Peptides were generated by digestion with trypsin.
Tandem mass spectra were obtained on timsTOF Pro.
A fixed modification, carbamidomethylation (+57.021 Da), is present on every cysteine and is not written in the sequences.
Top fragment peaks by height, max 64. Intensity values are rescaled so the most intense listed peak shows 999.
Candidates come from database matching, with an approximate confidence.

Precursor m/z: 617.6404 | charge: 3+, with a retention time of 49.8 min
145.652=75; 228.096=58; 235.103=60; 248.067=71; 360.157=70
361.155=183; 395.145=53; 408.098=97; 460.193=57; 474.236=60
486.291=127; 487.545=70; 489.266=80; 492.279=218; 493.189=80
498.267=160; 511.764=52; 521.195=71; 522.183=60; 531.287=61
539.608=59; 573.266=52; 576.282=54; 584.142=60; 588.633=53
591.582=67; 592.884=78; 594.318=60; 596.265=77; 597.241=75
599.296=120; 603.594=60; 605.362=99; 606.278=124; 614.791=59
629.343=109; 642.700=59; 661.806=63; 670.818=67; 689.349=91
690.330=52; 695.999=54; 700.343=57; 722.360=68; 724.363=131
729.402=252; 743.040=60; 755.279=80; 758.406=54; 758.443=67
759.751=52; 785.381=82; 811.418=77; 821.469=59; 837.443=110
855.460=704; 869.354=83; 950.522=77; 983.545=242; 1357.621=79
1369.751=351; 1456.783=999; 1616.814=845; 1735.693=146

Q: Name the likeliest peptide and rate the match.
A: SFCSCLIKPGAGSPELK
Estimated confidence: 99%

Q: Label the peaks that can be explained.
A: 1456.783 [y14]; 1616.814 [y15]; 855.460 [y9]; 1369.751 [y13]; 983.545 [y10]; 492.279 [y10^2]; 361.155 [int. SCL]; 486.291 [y4]; 837.443 [y9-H2O]; 605.362 [y12^2]; 408.098 [int. CSC]; 755.279 [b6]; 474.236 [int. SCLI]; 539.608 [y15^3]; 758.406 [y8]; 395.145 [b3]; 588.633 [y16^3]